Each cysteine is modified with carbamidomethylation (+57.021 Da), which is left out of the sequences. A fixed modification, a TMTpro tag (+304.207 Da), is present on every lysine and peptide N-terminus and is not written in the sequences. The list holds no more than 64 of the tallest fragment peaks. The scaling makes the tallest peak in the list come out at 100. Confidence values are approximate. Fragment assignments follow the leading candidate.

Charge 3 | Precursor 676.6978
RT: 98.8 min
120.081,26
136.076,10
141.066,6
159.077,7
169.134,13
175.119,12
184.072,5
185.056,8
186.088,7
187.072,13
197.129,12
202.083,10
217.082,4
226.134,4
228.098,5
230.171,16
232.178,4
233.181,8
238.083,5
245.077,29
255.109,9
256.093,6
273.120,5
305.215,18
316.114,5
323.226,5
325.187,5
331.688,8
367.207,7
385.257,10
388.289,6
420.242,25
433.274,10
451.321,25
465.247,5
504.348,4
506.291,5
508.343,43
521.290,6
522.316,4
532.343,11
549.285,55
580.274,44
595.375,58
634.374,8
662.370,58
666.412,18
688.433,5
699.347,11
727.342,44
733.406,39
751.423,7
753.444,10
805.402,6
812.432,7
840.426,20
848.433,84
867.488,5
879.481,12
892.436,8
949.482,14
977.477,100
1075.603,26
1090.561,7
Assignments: y1 +K = 451.32, y2 +G = 508.34, y3 +S = 595.38, y4 +A = 666.41, y5 +S = 753.44, y6 +N = 867.49, b1 +D = 420.24, b2 +E = 549.29, b3 +L = 662.37, b4 +A = 733.41, b5 +D = 848.43, b6 +E = 977.48, b7 +I = 1090.56, a2 = 521.29, a3 = 634.37, a6 = 949.48, internal-SA-H2O = 141.07, internal-SA = 159.08, internal-NS-H2O = 184.07, internal-AN = 186.09, internal-AD = 187.07, internal-NS = 202.08, internal-DE-CO = 217.08, internal-DE = 245.08, internal-ANS-H2O = 255.11, internal-ANS = 273.12, internal-ADE = 316.11, whole tag = 305.22
Proposed peptide: DELADEIANSASGK 0.99
Modifications: only the fixed ones
Calculated mass: 2027.0668 Da
Error: +2.3 ppm
Bonds covered: 13 of 13
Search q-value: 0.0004
Protein: Myosin-10 (Myh10, Q9JLT0)
Precursor neutral mass: 2027.072 Da
Order taken from the database: none

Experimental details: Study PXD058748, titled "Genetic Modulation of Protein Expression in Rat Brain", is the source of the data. Source organism: Rattus norvegicus. Protease: trypsin. The spectra come from Orbitrap Fusion, and fragmentation was by HCD.